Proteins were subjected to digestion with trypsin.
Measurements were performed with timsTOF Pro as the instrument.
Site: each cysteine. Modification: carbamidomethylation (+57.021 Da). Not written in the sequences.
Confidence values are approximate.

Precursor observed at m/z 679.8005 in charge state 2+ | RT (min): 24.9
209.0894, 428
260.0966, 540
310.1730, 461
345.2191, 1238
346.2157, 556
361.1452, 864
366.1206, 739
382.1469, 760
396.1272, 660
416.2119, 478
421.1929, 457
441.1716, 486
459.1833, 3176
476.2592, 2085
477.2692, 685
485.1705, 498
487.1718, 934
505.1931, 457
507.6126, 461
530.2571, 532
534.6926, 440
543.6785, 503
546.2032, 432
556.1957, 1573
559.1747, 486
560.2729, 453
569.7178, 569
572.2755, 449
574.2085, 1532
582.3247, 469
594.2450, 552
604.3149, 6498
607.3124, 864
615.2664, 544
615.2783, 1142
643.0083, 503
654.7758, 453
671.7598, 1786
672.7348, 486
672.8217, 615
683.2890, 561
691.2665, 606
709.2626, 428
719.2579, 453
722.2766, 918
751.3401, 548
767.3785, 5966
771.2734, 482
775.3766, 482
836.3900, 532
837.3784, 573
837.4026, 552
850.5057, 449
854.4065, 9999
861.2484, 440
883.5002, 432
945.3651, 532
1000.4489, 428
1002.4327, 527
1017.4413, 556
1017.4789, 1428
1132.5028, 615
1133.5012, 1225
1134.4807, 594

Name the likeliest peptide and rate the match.
- EPDYSYQMAVR (99%)

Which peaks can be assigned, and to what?
854.4065 (y7), 604.3149 (y5), 767.3785 (y6), 476.2592 (y4), 574.2085 (b5-H2O), 1017.4789 (y8), 345.2191 (y3), 615.2783 (y10 2+), 487.1718 (b4-H2O), 1132.5028 (y9), 837.4026 (y7-NH3), 836.3900 (y7-H2O), 505.1931 (b4), 209.0894 (b2-H2O), 1000.4489 (y8-NH3)

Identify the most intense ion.
m/z 854.4065 is assigned as y7, that is, the last 7 residues (SYQMAVR), charge 1+.

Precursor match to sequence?
Calculated m/z: 679.8059; error: -7.9 ppm.

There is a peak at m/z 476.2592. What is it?
The ion y4 gives the peak at m/z 476.2592; it corresponds to the last 4 residues (MAVR), charge 1+.

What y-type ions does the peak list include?
y3, y4, y5, y6, y7, y8, y9 and y10.